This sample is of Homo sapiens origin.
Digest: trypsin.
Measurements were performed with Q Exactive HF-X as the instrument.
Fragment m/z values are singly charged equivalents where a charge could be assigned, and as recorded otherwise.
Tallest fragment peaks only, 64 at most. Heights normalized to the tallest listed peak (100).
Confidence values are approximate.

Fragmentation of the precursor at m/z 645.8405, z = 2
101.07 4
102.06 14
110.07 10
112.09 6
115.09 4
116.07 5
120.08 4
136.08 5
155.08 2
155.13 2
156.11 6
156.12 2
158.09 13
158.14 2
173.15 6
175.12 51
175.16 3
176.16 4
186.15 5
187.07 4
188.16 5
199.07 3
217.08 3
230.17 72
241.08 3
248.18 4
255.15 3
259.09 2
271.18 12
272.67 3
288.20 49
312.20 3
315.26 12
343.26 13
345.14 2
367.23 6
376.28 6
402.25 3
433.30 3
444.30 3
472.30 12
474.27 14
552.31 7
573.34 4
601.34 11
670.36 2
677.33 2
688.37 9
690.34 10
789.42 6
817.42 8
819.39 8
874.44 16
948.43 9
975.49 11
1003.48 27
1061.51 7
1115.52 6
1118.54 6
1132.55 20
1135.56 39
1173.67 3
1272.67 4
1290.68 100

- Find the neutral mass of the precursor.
  Neutral mass = 2 × (m/z − 1.00728) = 1289.666 Da.

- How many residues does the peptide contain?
  It contains 9 residues.

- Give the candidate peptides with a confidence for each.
  (tmt)-LEESEGELR
ID confidence: 0.99
Other candidates: none close

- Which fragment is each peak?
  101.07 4 unknown
102.06 14 E immonium
110.07 10 unknown
112.09 6 R-17 immonium
115.09 4 unknown
116.07 5 unknown
120.08 4 unknown
136.08 5 unknown
155.08 2 unknown
155.13 2 unknown
156.11 6 unknown
156.12 2 unknown
158.09 13 y1-17
158.14 2 unknown
173.15 6 unknown
175.12 51 y1
175.16 3 unknown
176.16 4 unknown
186.15 5 unknown
187.07 4 internal-EG
188.16 5 unknown
199.07 3 internal-ES-18
217.08 3 internal-ES
230.17 72 whole tag
241.08 3 internal-EE-18
248.18 4 unknown
255.15 3 unknown
259.09 2 internal-EE
271.18 12 y2-17
272.67 3 unknown
288.20 49 y2
312.20 3 unknown
315.26 12 a1
343.26 13 b1
345.14 2 unknown
367.23 6 unknown
376.28 6 unknown
402.25 3 unknown
433.30 3 unknown
444.30 3 a2
472.30 12 b2
474.27 14 y4
552.31 7 unknown
573.34 4 a3
601.34 11 b3
670.36 2 b4-18
677.33 2 unknown
688.37 9 b4
690.34 10 y6
789.42 6 a5
817.42 8 b5
819.39 8 y7
874.44 16 b6
948.43 9 y8
975.49 11 a7
1003.48 27 b7
1061.51 7 unknown
1115.52 6 unknown
1118.54 6 unknown
1132.55 20 unknown
1135.56 39 unknown
1173.67 3 unknown
1272.67 4 unknown
1290.68 100 prec

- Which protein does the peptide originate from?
  Cingulin-like protein 1 (CGNL1, Q0VF96), residues 672 to 680.

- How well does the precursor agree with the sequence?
  That is an error of -0.1 ppm, since the calculated m/z is 645.8406.

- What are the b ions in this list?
  b1, b2, b3, b4, b5, b6 and b7.

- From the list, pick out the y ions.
  y1, y2, y4, y6, y7 and y8.